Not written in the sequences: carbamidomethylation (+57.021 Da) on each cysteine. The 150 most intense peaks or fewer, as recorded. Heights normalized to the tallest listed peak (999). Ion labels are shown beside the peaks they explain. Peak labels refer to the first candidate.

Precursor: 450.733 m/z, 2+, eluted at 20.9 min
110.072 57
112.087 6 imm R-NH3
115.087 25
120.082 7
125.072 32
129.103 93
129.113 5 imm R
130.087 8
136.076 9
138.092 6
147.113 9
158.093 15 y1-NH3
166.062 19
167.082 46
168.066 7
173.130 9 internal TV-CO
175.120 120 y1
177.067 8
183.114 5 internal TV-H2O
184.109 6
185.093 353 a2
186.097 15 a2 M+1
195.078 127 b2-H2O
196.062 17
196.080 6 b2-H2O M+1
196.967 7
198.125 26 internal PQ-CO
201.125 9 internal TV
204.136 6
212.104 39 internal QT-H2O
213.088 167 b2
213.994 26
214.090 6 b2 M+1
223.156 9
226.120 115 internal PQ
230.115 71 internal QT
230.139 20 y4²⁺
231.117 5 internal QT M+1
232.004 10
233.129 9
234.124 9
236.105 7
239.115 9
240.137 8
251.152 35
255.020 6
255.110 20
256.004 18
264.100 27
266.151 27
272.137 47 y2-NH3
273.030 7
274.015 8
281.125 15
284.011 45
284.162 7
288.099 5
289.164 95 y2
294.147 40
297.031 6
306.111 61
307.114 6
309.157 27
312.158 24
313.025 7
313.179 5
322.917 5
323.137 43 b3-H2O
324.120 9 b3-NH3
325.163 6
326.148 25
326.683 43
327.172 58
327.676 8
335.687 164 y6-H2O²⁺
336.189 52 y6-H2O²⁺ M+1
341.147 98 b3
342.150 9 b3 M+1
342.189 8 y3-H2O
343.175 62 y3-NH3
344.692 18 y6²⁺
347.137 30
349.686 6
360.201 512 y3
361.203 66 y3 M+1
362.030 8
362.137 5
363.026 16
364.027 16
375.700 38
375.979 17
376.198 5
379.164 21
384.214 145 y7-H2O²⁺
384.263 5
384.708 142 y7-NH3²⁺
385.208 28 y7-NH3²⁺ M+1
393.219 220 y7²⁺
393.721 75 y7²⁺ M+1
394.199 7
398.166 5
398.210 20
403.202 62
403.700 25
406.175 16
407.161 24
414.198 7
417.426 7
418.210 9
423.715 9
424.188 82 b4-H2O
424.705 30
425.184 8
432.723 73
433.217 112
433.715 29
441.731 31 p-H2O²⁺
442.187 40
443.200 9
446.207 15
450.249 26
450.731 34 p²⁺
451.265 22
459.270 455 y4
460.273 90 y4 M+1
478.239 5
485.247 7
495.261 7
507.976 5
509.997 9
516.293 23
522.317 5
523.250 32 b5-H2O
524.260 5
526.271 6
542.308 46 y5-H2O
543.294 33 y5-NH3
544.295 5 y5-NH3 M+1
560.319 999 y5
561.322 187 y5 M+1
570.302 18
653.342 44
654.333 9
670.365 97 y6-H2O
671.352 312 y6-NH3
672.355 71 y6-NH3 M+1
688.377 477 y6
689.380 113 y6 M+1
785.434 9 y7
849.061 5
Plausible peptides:
  DPQTVANR, 99%
Modified residues: none
Monoisotopic mass: 899.4461 Da
Bonds covered: 7 of 7
Observed mass: 899.451 Da

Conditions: Taxon: Homo sapiens. Peptide fragmentation: HCD.